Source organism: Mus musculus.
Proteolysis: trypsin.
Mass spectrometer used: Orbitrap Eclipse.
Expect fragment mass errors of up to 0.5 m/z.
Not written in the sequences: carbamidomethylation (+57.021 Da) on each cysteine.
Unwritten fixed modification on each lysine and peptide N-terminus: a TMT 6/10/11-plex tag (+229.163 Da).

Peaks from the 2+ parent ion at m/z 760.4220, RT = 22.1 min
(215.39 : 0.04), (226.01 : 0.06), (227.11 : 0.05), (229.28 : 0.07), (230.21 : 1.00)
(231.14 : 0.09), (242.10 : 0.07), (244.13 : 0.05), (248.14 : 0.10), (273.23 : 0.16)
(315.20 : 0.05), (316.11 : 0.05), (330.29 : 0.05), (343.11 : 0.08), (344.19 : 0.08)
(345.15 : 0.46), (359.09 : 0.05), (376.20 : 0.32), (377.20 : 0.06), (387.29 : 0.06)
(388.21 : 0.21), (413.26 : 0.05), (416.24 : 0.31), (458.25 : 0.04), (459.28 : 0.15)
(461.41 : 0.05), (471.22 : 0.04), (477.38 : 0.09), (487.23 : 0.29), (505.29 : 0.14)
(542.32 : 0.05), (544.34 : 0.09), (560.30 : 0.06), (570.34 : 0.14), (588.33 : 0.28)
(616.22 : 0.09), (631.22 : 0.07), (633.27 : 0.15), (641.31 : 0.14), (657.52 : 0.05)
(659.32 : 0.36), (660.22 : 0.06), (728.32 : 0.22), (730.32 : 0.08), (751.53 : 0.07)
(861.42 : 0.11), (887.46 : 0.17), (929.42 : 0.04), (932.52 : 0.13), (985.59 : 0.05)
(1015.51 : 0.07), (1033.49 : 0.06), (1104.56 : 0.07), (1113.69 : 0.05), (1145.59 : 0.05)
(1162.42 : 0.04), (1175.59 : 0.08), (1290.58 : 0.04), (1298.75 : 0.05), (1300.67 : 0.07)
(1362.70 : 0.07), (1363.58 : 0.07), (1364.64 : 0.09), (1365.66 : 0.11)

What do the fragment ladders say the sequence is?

A neutral mass of 1518.829 Da follows from the precursor at m/z 760.4220 with charge 2+.

y fragments, read from the C-terminus, starting with one water and one proton (19.018):
y1 376.20: +357.18 = K(+229.16)
y2 505.29: +129.09 = E
y3 633.27: +127.98 = Q
y5 861.42: +228.15 = possibly D + L/I, or E + V, or M + P, or N + N (order not shown)
y6 932.52: +71.10 = A
y7 1033.49: +100.97 = T
y8 1104.56: +71.07 = A
y9 1175.59: +71.03 = A
The last y ion falls 344.25 short of MH+, which corresponds to D with the terminal +229.16

The b ladder begins at 1.007 (a proton) and is read from the N-terminus:
b1 345.15: +344.14 = D with the terminal +229.16
b2 416.24: +71.09 = A
b3 487.23: +70.99 = A
b4 588.33: +101.10 = T
b5 659.32: +70.99 = A
b7 887.46: +228.14 = possibly D + L/I, or E + V, or M + P, or N + N (order not shown)
(MH+ - H2O) less the final b ion: 614.37 = a gap, not read here

Reading, N- to C-terminus: DAATA<228.14>QEK (unresolved stretches are given as masses).

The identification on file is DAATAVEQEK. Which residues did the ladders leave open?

VE weighs 228.111, for the gap of 228.14.
Its calculated mass is 1518.830 Da, and the precursor gives 1518.829.

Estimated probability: 0.99
Fragment matches: 376.20: y1; 505.29: y2; 633.27: y3; 861.42: y5; 932.52: y6; 1033.49: y7; 1104.56: y8; 1175.59: y9; 345.15: b1; 416.24: b2; 487.23: b3; 588.33: b4; 659.32: b5; 887.46: b7; 570.34: b4-H2O; 641.31: b5-H2O; 388.21: a2; 459.28: a3; 560.30: a4; 751.53: parent-H2O++; 377.20: y1 isotope; 660.22: b5 isotope